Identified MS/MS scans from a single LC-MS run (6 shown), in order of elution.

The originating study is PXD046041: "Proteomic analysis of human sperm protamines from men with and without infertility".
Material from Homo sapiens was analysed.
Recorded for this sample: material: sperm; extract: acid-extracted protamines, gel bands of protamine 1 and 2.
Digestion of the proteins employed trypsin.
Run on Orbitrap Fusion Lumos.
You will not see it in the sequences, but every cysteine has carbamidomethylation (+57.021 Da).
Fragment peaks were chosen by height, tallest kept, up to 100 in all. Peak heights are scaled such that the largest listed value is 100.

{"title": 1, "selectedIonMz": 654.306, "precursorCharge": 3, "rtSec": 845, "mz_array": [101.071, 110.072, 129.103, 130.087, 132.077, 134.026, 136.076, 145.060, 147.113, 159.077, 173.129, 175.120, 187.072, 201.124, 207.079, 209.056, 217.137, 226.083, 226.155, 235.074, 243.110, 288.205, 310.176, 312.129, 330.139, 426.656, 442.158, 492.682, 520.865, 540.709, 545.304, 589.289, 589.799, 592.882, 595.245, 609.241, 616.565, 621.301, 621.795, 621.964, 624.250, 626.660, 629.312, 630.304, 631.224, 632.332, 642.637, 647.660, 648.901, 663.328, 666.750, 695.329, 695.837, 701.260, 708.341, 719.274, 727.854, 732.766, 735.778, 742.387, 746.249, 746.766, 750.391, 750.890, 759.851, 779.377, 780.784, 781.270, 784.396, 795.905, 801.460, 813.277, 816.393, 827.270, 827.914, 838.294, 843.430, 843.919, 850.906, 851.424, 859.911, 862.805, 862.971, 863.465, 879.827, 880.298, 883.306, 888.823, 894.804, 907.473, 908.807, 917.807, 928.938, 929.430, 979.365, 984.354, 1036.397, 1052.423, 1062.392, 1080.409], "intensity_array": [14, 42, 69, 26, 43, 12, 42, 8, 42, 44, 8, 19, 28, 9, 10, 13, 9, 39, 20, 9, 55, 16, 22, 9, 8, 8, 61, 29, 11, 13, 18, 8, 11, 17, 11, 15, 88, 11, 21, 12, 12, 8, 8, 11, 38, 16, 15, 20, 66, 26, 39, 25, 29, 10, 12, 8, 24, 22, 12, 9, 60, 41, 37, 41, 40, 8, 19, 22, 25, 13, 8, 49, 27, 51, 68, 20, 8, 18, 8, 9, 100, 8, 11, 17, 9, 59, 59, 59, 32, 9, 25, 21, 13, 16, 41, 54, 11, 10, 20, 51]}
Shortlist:
#1 NQSLEFSTM(+15.99)KAEM(+15.99)KER	90%
Labelled peaks: Imm-Q = 101.071, y1 = 175.120, b2-NH3 = 226.083, b2 = 243.110, b3-H2O = 312.129, b3 = 330.139, y10-CH4SO++ = 589.799, y10++ = 621.795, y11-CH4SO++ = 663.328, y11++ = 695.329, y11++ isotope = 695.837, y5 = 708.341, y12-CH4SO++ = 727.854, y12++ = 759.851, y6 = 779.377, y13-CH4SO++ = 784.396, y13++ = 816.393, y14-CH4SO++ = 827.914, y14-H2O++ = 850.906, y14++ = 859.911, y7 = 907.473

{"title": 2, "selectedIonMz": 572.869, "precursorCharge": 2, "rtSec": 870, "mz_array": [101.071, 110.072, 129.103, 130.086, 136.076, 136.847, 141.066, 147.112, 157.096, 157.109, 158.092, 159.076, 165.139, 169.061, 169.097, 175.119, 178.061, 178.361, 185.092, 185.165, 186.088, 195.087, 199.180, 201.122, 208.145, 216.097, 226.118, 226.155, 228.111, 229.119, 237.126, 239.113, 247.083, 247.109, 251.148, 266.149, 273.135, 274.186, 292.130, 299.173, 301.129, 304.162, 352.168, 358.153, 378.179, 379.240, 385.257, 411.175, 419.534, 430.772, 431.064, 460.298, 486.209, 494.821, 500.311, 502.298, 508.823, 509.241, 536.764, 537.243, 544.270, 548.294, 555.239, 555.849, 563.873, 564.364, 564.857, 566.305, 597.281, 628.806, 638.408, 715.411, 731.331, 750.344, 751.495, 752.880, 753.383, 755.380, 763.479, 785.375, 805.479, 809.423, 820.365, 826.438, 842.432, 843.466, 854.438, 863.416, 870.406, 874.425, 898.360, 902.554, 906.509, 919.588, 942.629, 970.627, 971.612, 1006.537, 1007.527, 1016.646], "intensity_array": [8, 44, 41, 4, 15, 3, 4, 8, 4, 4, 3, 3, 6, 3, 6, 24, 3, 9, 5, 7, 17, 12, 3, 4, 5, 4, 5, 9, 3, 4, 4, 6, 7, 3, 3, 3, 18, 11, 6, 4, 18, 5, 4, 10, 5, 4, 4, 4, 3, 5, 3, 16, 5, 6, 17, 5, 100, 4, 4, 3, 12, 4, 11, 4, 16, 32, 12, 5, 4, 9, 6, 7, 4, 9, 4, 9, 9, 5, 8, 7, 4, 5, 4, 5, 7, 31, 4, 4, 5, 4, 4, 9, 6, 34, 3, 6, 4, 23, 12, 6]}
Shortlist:
#1 KPPALPRPIR	98%
Labelled peaks: y1-H2O = 157.109, y1-NH3 = 158.092, y1 = 175.119, b2-H2O = 208.145, b2 = 226.155, int PPA = 266.149, y3 = 385.257, y8++ = 460.298, y9-NH3++ = 500.311, y9++ = 508.823, precursor-H2O++ = 563.873, precursor-NH3++ = 564.364, y5 = 638.408, y6 = 751.495, y8-NH3 = 902.554, y8 = 919.588, a9 = 942.629, b9 = 970.627, y9 = 1016.646

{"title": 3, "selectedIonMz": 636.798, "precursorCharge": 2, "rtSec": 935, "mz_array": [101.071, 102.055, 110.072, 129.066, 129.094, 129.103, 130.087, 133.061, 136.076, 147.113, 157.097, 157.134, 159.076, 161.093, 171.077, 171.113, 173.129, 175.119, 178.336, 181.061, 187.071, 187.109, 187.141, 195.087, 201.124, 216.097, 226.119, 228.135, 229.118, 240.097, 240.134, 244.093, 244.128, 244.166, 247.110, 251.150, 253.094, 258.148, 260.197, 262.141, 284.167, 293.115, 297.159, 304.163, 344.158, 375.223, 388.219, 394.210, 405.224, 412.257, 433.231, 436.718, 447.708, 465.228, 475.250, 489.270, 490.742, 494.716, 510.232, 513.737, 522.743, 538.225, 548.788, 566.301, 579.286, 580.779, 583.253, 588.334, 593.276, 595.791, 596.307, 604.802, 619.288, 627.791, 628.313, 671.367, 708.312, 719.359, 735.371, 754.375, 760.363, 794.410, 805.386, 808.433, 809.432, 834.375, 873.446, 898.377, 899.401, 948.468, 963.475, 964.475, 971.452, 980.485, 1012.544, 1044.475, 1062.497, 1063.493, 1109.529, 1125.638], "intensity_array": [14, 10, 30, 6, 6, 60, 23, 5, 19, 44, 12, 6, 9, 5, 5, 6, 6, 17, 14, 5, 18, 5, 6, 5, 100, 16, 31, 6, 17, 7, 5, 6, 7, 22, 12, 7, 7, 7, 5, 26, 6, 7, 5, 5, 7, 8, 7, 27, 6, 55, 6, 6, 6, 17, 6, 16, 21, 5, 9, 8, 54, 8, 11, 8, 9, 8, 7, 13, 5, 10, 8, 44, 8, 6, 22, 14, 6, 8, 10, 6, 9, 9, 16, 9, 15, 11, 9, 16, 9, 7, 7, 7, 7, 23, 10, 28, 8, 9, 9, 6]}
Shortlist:
#1 DIDGHM(+15.99)VNLDK	99%
Labelled peaks: Imm-H = 110.072, y1-H2O = 129.103, y1-NH3 = 130.087, y1 = 147.113, a2 = 201.124, b2 = 229.118, y2-H2O = 244.128, y2 = 262.141, y3 = 375.223, y8-CH4SO++ = 433.231, y7++ = 436.718, y8++ = 465.228, y4 = 489.270, y9-CH4SO++ = 490.742, a5 = 510.232, y9-H2O++ = 513.737, y9++ = 522.743, b5 = 538.225, y10++ = 579.286, y5 = 588.334, precursor-CH4SO++ = 604.802, precursor-H2O++ = 627.791, y6 = 735.371, y7-CH4SO = 808.433, b8-CH4SO = 834.375, b8 = 898.377, y9-CH4SO = 980.485, y9 = 1044.475

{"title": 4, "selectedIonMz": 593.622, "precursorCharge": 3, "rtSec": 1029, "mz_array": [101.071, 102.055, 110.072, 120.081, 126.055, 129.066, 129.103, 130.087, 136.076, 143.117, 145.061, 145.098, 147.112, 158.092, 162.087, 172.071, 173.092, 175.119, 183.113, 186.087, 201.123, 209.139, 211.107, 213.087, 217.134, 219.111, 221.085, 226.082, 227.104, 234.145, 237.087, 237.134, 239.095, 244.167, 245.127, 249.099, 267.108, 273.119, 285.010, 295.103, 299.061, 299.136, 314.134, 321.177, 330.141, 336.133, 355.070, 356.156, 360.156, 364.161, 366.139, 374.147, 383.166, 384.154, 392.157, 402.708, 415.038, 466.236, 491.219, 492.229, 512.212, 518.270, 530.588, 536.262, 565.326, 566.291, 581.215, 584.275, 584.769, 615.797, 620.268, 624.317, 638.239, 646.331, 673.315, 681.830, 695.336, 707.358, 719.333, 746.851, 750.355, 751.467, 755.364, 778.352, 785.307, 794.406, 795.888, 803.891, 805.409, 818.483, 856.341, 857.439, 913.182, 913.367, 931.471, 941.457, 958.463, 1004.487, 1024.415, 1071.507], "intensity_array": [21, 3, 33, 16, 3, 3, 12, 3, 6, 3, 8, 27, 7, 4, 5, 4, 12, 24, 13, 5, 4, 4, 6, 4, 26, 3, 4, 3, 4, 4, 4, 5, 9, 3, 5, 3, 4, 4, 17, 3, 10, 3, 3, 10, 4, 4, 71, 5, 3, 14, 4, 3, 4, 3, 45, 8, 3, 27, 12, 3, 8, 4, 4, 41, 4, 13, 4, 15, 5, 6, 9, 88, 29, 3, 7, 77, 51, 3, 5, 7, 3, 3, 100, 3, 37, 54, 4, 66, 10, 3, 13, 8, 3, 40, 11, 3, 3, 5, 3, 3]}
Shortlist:
#1 TAPFDSRFPNQNQTR	99%
Labelled peaks: Imm-Q = 101.071, Imm-F = 120.081, a2 = 145.098, y1-NH3 = 158.092, b2 = 173.092, y1 = 175.119, int PFD = 360.156, y4 = 518.270, y13+++ = 536.262, y10-NH3++ = 615.797, y10++ = 624.317, y5 = 646.331, y11-NH3++ = 673.315, y11++ = 681.830, y12-NH3++ = 746.851, int PFDSRF = 750.355, y12++ = 755.364, y13++ = 803.891, y8 = 1004.487

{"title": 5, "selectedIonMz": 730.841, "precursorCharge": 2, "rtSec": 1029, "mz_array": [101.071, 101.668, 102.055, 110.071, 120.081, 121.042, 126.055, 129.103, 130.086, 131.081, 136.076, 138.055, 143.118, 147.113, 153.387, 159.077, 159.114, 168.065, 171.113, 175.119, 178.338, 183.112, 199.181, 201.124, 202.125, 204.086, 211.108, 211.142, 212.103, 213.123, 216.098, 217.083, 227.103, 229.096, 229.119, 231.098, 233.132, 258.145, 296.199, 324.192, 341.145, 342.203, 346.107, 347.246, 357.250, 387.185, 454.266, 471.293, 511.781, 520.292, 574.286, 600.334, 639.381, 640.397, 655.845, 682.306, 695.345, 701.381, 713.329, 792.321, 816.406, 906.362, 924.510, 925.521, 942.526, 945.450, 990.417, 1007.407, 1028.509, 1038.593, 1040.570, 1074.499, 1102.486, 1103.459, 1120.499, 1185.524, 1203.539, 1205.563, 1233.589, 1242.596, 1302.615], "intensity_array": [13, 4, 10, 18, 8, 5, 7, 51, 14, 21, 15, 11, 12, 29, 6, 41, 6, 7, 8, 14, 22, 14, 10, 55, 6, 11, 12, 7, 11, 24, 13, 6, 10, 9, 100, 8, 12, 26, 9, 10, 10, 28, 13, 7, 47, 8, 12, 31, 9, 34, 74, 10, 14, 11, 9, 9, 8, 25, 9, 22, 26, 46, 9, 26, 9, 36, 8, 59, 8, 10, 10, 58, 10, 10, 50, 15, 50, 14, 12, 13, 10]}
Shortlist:
#1 SAVEEEDTENPLK	99%
Labelled peaks: Imm-E = 102.055, y1-H2O = 129.103, y1-NH3 = 130.086, a2 = 131.081, y1 = 147.113, b2 = 159.077, b3 = 258.145, int ENP = 341.145, y3 = 357.250, b4 = 387.185, y4-NH3 = 454.266, y4 = 471.293, y5 = 600.334, y6 = 701.381, y7 = 816.406, y8 = 945.450, y9 = 1074.499, y10-H2O = 1185.524, y10 = 1203.539, y11 = 1302.615

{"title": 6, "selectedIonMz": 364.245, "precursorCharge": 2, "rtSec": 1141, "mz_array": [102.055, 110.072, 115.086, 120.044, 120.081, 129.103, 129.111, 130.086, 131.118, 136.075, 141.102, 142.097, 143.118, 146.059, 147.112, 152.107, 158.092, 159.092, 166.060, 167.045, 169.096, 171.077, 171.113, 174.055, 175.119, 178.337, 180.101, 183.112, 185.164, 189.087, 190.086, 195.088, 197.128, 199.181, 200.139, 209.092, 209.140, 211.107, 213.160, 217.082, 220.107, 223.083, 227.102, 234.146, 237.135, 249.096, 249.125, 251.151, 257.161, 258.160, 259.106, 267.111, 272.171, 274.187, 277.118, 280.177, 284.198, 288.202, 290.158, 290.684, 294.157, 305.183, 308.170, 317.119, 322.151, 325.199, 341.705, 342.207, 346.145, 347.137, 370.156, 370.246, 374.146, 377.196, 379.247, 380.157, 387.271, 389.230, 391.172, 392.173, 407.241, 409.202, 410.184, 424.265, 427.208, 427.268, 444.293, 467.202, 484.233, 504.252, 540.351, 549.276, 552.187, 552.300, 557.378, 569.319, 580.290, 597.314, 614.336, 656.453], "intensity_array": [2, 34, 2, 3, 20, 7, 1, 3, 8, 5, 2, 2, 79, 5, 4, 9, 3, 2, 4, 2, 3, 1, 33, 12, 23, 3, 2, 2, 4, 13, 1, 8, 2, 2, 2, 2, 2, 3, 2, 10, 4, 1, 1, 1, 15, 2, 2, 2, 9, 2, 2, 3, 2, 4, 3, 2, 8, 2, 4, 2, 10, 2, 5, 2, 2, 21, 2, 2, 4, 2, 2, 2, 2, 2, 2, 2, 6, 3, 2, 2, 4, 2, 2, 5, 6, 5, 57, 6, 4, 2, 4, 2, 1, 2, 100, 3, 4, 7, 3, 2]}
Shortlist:
#1 AVLGLVR	99%
Labelled peaks: a2 = 143.118, y1-NH3 = 158.092, b2 = 171.113, y1 = 175.119, int VL-CO = 185.164, int VL = 213.160, y2-NH3 = 257.161, y2 = 274.187, b3 = 284.198, y3-NH3 = 370.246, y3 = 387.271, y4-NH3 = 427.268, y4 = 444.293, y5-NH3 = 540.351, y5 = 557.378